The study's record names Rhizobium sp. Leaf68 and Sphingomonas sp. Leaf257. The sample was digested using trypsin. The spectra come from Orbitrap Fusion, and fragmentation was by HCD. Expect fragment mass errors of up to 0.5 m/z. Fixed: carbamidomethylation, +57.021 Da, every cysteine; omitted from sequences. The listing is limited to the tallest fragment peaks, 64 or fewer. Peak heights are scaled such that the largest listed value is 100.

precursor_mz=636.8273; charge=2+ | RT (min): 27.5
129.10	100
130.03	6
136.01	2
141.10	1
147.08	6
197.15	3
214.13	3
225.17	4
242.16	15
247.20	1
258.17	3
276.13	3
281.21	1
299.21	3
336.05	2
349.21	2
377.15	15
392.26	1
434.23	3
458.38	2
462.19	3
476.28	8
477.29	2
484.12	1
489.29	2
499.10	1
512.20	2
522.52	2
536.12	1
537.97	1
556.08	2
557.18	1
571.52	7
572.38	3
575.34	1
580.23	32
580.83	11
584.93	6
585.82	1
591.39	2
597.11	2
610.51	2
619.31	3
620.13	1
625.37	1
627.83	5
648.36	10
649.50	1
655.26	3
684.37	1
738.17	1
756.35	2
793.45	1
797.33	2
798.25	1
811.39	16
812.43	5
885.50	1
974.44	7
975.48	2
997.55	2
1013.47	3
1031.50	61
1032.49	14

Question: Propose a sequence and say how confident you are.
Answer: LKGYYGDVTEK [99%]

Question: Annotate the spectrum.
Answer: 147.08 = y1+, 276.13 = y2+, 377.15 = y3+, 476.28 = y4+, 591.39 = y5+, 648.36 = y6+, 811.39 = y7+, 974.44 = y8+, 1031.50 = y9+, 580.23 = y10++, 242.16 = b2+, 299.21 = b3+, 462.19 = b4+, 625.37 = b5+, 797.33 = b7+, 129.10 = y1-H2O+, 258.17 = y2-H2O+, 1013.47 = y9-H2O+, 225.17 = b2-NH3+, 214.13 = a2+, 434.23 = a4+, 627.83 = precursor-H2O++, 477.29 = y4+ iso1, 649.50 = y6+ iso1, 798.25 = b7+ iso1, 812.43 = y7+ iso1, 975.48 = y8+ iso1, 1032.49 = y9+ iso1

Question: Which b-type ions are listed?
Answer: b2, b3, b4, b5 and b7.

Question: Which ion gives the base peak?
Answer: The peak at m/z 129.10 is assigned to y1-H2O+, which represents the last residue (K), charge 1+ after loss of water.

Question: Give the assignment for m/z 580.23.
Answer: The peak at m/z 580.23 comes from y10++, that is, the last 10 residues (KGYYGDVTEK), charge 2+.